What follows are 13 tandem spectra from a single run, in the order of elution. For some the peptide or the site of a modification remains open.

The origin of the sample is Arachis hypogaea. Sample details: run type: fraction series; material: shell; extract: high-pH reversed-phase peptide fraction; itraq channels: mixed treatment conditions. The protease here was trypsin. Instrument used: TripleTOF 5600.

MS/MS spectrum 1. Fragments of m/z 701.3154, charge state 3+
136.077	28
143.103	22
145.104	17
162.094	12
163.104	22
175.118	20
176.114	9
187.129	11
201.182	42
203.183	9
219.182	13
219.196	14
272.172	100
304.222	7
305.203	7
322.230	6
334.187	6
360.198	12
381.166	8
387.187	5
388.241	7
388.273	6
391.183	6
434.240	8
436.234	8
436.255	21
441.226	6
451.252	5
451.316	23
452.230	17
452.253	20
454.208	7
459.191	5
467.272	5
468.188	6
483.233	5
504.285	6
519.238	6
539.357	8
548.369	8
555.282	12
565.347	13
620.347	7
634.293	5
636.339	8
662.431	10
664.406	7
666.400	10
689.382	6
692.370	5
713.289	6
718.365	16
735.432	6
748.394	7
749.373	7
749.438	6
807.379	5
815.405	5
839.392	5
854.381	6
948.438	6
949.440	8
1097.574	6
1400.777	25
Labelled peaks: immonium Y at 136.077, y1 at 175.118, y2 at 272.172, b1 at 436.255, y5 at 555.282, b3 at 620.347, y6 at 718.365, b4-H2O at 749.373
Proposed peptide: [+304.2054]-MPSM[+15.9949]SSNVDDYPADPR (about even) or [+304.2054]-M[+15.9949]PSMSSNVDDYPADPR (less likely)
These differ only in where the modification sits.

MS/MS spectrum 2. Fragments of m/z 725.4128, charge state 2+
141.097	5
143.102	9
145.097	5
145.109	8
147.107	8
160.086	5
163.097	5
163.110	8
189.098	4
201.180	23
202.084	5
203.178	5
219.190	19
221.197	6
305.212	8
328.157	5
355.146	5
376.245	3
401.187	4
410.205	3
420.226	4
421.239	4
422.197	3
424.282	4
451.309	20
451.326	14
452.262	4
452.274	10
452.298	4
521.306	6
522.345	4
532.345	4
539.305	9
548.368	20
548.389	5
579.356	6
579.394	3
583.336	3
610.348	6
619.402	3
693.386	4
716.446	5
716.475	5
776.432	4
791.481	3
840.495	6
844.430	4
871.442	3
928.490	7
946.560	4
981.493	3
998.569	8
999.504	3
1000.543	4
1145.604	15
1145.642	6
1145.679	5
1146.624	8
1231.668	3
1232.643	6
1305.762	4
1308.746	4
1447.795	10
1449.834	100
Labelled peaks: whole tag at 305.212, a1 at 424.282, y1 at 451.326, b1 at 452.274, b2-H2O at 521.306, b2 at 539.305, b3 at 610.348, y5 at 840.495, b6 at 928.490, b7-H2O at 981.493, y7 at 998.569, b7 at 999.504, p at 1449.834
Proposed peptide: [+304.2054]-FSANFGAK[+304.2054] (highly likely)
Mods: an iTRAQ 8-plex tag on the N-terminus and an iTRAQ 8-plex tag on K8
Calculated mass: 1448.8237 Da
Matched intensity: 37%

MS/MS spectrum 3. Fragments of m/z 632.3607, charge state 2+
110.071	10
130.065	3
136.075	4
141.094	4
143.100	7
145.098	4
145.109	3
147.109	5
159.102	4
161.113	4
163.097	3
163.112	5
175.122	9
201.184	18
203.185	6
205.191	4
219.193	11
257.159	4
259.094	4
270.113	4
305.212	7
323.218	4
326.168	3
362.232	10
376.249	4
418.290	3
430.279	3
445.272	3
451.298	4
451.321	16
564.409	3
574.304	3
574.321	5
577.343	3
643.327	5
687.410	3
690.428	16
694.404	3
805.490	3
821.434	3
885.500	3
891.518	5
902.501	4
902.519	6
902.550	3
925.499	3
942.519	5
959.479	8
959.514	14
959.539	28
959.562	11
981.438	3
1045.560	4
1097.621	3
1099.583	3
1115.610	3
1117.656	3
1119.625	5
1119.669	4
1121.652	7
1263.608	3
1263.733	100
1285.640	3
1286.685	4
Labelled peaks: y1 at 175.122, y2-NH3 at 257.159, whole tag at 305.212, b1 at 362.232, y4 at 430.279, b3 at 574.321, y5 at 577.343, b4 at 687.410, y6 at 690.428, y8-NH3 at 885.500, y8 at 902.501, p at 1263.733
Proposed peptide: [+304.2054]-GPDIFGVVR (highly likely)
Mods: an iTRAQ 8-plex tag on the N-terminus
Calculated mass: 1262.7290 Da
Matched intensity: 36%

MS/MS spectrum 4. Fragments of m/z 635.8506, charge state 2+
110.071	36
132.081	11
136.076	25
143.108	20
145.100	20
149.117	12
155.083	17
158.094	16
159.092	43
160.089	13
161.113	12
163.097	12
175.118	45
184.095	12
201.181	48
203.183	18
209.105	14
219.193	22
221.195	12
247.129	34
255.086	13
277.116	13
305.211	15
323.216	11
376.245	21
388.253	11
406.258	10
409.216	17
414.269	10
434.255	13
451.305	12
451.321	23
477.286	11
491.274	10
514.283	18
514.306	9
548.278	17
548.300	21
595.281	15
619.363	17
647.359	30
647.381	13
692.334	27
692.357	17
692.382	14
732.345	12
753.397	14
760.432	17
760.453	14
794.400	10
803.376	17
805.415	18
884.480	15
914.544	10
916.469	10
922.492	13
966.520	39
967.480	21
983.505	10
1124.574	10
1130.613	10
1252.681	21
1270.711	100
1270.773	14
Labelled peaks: y1-NH3 at 158.094, y1 at 175.118, whole tag at 305.211, b1 at 406.258, b2 at 477.286, y5 at 647.359, b4 at 753.397, b6 at 983.505, p at 1270.711
Proposed peptide: [+304.2054]-TAFEMVIR (highly likely)
Mods: an iTRAQ 8-plex tag on the N-terminus
Calculated mass: 1269.7058 Da
Matched intensity: 21%
Species: Arachis hypogaea

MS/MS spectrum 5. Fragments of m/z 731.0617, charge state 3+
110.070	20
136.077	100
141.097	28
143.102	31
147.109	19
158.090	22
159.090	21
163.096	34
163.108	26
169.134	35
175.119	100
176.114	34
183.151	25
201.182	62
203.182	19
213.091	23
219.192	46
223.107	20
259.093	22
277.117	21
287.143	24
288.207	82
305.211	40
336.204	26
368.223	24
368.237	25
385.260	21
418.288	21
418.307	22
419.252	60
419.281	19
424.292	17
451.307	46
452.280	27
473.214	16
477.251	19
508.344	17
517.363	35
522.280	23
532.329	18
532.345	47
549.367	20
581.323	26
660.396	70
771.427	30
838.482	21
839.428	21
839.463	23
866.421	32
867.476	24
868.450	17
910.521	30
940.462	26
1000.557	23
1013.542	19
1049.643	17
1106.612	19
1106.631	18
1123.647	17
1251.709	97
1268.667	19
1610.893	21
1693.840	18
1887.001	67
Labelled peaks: y1-NH3 at 158.090, y1 at 175.119, y2 at 288.207, whole tag at 305.211, y3-NH3 at 368.223, y3 at 385.260, a1 at 424.292, b1 at 452.280, b2 at 581.323, y7 at 771.427, y8-NH3 at 910.521, b5 at 940.462, y10-NH3 at 1106.631, y10 at 1123.647, y12 at 1251.709, y15 at 1610.893, b13 at 1693.840
Proposed peptide: [+304.2054]-FELMDGAPVRGESIPIR (almost certain)
Mods: an iTRAQ 8-plex tag on the N-terminus
Calculated mass: 2190.1774 Da
Matched intensity: 31%

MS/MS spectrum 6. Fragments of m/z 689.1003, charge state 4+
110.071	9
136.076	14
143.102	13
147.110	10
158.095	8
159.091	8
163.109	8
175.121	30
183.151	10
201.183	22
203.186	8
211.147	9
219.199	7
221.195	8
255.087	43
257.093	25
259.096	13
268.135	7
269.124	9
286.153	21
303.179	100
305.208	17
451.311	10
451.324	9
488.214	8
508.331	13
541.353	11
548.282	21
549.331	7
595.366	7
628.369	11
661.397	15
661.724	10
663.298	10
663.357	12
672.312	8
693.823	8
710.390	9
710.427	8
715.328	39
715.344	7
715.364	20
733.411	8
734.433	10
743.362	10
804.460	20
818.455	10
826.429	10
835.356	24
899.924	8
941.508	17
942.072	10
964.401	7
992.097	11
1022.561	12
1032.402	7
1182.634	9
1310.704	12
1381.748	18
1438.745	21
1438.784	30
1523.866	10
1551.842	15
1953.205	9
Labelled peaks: immonium H at 110.071, y1-NH3 at 158.095, immonium W at 159.091, y1 at 175.121, y2-NH3 at 286.153, y2 at 303.179, y6 at 715.344, b3 at 733.411, b4 at 804.460, b5 at 941.508, b9 at 1310.704, b10 at 1381.748, b11 at 1438.784, a12 at 1523.866, b12 at 1551.842
Proposed peptide: [+304.2054]-EWIAHLQAGAGIVADSDPADEQR (highly likely)
Mods: an iTRAQ 8-plex tag on the N-terminus
Calculated mass: 2752.3723 Da
Matched intensity: 34%

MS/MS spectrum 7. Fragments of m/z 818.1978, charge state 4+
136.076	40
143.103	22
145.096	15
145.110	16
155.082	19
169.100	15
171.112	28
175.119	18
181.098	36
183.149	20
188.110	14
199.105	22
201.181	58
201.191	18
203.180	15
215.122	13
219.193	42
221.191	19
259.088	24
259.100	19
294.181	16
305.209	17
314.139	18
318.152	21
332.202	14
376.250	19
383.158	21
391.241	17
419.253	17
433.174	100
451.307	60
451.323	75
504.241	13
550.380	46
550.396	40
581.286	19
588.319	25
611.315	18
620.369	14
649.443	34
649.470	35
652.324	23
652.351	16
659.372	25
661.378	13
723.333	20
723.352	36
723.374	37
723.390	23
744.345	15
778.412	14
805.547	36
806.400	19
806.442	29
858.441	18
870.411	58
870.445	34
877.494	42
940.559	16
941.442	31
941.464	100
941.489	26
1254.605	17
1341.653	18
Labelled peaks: immonium Y at 136.076, int PGYD at 433.174, y1 at 451.323, y2 at 550.380, b2 at 581.286, y3 at 649.443, b3 at 652.324, b4-CH4SO at 659.372, b4 at 723.374, y5 at 805.547, b5-CH4SO at 806.442, b5 at 870.445, b6 at 941.464, b9 at 1254.605, b10 at 1341.653
Proposed peptide: [+304.2054]-M[+15.9949]EAAFAPTDSPLPTIPGYDVAGVVVK[+304.2054] (highly likely)
Mods: an iTRAQ 8-plex tag on the N-terminus, oxidation on M1 and an iTRAQ 8-plex tag on K26
Calculated mass: 3268.7515 Da
Matched intensity: 36%
Species: Arachis hypogaea

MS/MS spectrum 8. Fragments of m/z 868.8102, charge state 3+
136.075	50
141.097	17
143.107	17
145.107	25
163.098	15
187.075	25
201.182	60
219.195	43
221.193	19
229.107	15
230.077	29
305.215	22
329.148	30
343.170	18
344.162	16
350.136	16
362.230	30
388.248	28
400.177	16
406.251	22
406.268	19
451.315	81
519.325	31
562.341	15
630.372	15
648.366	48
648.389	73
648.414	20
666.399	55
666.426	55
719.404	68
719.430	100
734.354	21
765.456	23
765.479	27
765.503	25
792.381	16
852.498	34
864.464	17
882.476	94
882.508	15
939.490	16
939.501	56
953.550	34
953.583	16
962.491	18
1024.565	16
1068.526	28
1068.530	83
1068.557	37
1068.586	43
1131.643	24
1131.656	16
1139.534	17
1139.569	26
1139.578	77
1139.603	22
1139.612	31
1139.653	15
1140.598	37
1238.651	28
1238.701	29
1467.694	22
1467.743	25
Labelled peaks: immonium Y at 136.075, int ND at 230.077, int YGE at 350.136, b1 at 406.268, y1 at 451.315, y2-NH3 at 562.341, b3-H2O at 630.372, b3 at 648.389, y3 at 666.399, b4 at 719.430, y4 at 765.479, y5 at 852.498, b5-H2O at 864.464, b5 at 882.476, b6 at 939.501, y6 at 953.550, b7 at 1068.557, b8 at 1139.578, b9 at 1238.651, b11 at 1467.743
Proposed peptide: [+304.2054]-TIEAYGEAVNDLATSVSQK[+304.2054] (almost certain)
Mods: an iTRAQ 8-plex tag on the N-terminus and an iTRAQ 8-plex tag on K19
Calculated mass: 2603.3904 Da
Matched intensity: 42%

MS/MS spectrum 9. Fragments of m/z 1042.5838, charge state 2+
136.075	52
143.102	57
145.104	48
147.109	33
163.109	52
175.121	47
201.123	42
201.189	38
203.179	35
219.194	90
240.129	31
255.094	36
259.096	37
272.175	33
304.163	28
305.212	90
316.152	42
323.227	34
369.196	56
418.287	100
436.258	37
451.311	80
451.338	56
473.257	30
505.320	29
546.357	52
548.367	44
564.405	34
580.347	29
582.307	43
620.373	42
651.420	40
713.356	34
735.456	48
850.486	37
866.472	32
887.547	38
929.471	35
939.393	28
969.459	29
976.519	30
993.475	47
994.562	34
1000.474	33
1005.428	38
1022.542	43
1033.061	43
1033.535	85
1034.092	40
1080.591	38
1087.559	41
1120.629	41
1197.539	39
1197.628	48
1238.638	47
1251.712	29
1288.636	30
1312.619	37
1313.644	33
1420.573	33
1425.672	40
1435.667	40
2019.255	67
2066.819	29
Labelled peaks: y1 at 175.121, y2 at 272.175, whole tag at 305.212, b2 at 546.357, y12 2+ at 713.356, b5 at 887.547, y8 at 929.471, p-H2O 2+ at 1033.535, y11 at 1312.619, y12 at 1425.672
Proposed peptide: [+304.2054]-LQILDHMEQEISAPR (highly likely)
Mods: an iTRAQ 8-plex tag on the N-terminus
Calculated mass: 2083.1039 Da
Matched intensity: 18%

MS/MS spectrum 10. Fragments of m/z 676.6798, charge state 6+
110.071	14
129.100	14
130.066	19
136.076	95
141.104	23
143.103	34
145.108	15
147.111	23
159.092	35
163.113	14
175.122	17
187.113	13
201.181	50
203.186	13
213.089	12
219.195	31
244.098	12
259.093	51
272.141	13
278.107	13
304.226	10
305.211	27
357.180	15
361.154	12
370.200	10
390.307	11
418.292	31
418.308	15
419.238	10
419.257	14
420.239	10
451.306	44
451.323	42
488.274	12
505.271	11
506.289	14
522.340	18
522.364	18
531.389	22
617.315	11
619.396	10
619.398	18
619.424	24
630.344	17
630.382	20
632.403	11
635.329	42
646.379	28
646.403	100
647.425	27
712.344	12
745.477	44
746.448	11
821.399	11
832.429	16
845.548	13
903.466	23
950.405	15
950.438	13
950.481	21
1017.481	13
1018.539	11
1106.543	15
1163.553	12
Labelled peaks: immonium Y at 136.076, immonium W at 159.092, whole tag at 305.211, b1 at 419.257, y1 at 451.323, b2-H2O at 488.274, b2 at 506.289, y2 at 522.364, b3-H2O at 617.315, y3 at 619.398, b3 at 635.329, b4 at 821.399, b5 at 950.438, b7 at 1106.543
Proposed peptide: [+304.2054]-NSEWEVGYNAMTDK[+304.2054]YENLVEAGVIDPAK[+304.2054] (highly likely)
Mods: an iTRAQ 8-plex tag on the N-terminus, an iTRAQ 8-plex tag on K14 and an iTRAQ 8-plex tag on K28
Calculated mass: 4054.0762 Da
Matched intensity: 26%
Species: Arachis hypogaea

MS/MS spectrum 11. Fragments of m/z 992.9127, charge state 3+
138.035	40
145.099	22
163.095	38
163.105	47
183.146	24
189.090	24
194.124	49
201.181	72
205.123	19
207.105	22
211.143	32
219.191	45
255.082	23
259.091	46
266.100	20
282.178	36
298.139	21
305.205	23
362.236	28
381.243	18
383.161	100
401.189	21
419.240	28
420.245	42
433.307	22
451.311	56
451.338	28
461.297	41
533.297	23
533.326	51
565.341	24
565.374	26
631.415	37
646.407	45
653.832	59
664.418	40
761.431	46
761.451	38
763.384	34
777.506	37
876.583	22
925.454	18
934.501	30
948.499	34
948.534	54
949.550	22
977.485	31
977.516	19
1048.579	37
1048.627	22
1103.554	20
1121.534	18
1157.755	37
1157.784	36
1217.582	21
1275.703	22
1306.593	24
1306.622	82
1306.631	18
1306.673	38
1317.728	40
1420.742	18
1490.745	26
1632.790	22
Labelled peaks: b1 at 420.245, y1-H2O at 433.307, y1 at 451.311, b2 at 533.326, b3 at 646.407, y3 at 664.418, b4 at 761.431, y4 at 777.506, y5 at 876.583, b6 at 977.516, b8-H2O at 1103.554, y8 at 1157.755, b9-H2O at 1217.582, b10 at 1306.631, b12 at 1490.745
Proposed peptide: [+304.2054]-DILDTDGSNALAISEPLAVLVNK[+304.2054] (almost certain)
Mods: an iTRAQ 8-plex tag on the N-terminus and an iTRAQ 8-plex tag on K23
Calculated mass: 2975.6640 Da
Matched intensity: 23%

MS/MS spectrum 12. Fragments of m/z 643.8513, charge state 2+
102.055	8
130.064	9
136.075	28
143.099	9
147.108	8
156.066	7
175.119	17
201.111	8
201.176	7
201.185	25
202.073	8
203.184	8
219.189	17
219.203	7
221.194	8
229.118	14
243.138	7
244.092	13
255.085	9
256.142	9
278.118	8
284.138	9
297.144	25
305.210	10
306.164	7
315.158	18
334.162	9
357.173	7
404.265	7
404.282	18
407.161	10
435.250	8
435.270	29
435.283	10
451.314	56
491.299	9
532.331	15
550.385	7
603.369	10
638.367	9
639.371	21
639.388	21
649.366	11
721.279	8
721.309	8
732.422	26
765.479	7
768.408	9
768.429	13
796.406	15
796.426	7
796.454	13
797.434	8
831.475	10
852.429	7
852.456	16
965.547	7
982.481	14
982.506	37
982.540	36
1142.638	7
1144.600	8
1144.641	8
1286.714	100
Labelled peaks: y1 at 175.119, whole tag at 305.210, y3 at 435.270, b1 at 491.299, b2 at 638.367, y5 at 649.366, y6 at 796.426, y6 13C at 797.434, b4 at 852.456, b5 at 965.547, p at 1286.714
Proposed peptide: [+304.2054]-WFVDIFR (highly likely)
Mods: an iTRAQ 8-plex tag on the N-terminus
Calculated mass: 1285.7126 Da
Matched intensity: 24%

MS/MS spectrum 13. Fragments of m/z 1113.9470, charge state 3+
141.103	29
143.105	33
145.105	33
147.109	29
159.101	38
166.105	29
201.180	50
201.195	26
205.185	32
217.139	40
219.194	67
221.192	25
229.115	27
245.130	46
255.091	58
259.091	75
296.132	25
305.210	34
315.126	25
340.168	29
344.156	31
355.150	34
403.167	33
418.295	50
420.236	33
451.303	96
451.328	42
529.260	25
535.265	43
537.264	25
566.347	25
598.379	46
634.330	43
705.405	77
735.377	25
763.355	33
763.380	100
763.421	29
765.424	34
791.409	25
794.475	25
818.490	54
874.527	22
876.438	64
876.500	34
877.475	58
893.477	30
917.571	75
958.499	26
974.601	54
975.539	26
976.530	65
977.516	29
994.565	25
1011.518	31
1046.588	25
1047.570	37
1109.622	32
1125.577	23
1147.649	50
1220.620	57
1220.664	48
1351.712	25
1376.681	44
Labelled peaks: b1 at 418.295, y2 at 566.347, b4 at 705.405, b5 at 818.490, b6 at 917.571, b7 at 974.601, y7 at 1109.622, b9 at 1220.664
Proposed peptide: [+304.2054]-ISEALVGMDPTLQSQIDQAMIDLDK[+304.2054] (highly likely)
Mods: an iTRAQ 8-plex tag on the N-terminus and an iTRAQ 8-plex tag on K25
Calculated mass: 3338.7563 Da
Matched intensity: 16%